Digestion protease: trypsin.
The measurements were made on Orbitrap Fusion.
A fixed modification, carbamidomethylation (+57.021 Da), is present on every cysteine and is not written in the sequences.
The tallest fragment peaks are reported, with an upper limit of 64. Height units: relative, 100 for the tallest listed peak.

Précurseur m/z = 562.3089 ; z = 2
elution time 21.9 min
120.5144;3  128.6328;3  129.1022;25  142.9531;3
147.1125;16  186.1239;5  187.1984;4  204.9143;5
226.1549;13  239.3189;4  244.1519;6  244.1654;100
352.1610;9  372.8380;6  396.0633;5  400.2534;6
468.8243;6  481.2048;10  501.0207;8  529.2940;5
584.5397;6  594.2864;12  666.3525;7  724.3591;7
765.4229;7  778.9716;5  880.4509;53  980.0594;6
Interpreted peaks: [(147.1125, "y1 +K"), (244.1654, "y2 +P"), (724.3591, "y6"), (400.2534, "b4"), (529.2940, "b5 +E"), (666.3525, "b6 +H"), (765.4229, "b7 +V"), (880.4509, "b8 +D"), (129.1022, "y1-H2O"), (226.1549, "y2-H2O"), (186.1239, "int GK"), (352.1610, "int HVD"), (481.2048, "int EHVD")]
Putative IDs: {"TGKIEHVDPK": "99%"}
PTMs: none
Precursor error: -0.1 ppm
Intensity explained: 76%
Cleavages seen: 6 of 9
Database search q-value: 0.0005
Precursor neutral mass: 1122.603 Da